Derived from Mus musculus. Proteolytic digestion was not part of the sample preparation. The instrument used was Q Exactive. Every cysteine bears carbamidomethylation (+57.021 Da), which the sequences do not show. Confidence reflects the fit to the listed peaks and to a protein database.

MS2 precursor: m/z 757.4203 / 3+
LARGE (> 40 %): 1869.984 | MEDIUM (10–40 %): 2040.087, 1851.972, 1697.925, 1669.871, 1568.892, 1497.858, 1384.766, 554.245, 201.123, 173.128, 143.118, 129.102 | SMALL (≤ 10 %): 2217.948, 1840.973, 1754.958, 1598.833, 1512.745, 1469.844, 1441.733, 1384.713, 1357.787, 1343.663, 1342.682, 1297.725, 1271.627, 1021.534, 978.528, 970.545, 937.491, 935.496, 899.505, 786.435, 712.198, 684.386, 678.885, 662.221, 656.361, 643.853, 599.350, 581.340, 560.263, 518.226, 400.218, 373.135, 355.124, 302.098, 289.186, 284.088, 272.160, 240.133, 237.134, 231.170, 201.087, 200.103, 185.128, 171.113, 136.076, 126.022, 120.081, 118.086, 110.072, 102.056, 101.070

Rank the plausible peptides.
SIAQKAGTIVRCVIAEGDLGIV
Posterior probability: 0.90

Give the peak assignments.
101.070 imm(Q) | 102.056 imm(E) | 118.086 y1 | 143.118 int. LG-CO | 171.113 int. LG | 173.128 a2 | 185.128 int. IA | 200.103 int. AQ | 201.087 int. AE | 201.123 b2 | 231.170 y2 | 272.160 b3 | 284.088 int. EGD-H2O | 302.098 int. EGD | 373.135 int. AEGD | 400.218 b4 | 581.340 b6-H2O | 599.350 b6 | 935.496 b18++ | 1384.766 b13 | 1497.858 b14 | 1568.892 b15 | 1697.925 b16 | 1754.958 b17 | 1851.972 b18-H2O | 1869.984 b18 | 2040.087 b20

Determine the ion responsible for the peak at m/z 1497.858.
m/z 1497.858 is due to b14, that is, the first 14 residues (SIAQKAGTIVRCVI), charge 1+.

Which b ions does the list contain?
b2, b3, b4, b6, b13, b14, b15, b16, b17, b18 and b20.

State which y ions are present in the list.
y1 and y2.